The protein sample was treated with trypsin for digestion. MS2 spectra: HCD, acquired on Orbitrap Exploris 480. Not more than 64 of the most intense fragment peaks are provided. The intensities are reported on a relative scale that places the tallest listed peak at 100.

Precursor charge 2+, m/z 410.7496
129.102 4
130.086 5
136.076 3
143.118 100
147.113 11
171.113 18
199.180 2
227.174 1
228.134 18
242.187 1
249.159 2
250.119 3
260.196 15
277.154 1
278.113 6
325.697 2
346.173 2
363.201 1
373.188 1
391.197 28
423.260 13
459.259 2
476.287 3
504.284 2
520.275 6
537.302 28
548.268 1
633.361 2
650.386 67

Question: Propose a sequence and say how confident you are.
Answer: GLLNYLK - 0.98

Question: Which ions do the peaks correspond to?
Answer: 147.113: y_1; 260.196: y_2; 423.260: y_3; 537.302: y_4; 650.386: y_5; 325.697: y_5^2; 171.113: b_2; 129.102: y_1-H2O; 130.086: y_1-NH3; 242.187: y_2-H2O; 520.275: y_4-NH3; 633.361: y_5-NH3; 143.118: a_2; 199.180: internal-LL-CO; 227.174: internal-LL; 228.134: internal-LN; 249.159: internal-YL-CO; 250.119: internal-NY-CO; 277.154: internal-YL; 278.113: internal-NY; 391.197: internal-LNY; 504.284: internal-LLNY; 136.076: Y immonium

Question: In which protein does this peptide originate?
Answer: Small ribosomal subunit protein uS15 (rpsO, A0A4P9C6T0), residues 64 to 70.

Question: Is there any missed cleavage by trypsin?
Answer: It has none.

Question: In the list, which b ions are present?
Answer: b2.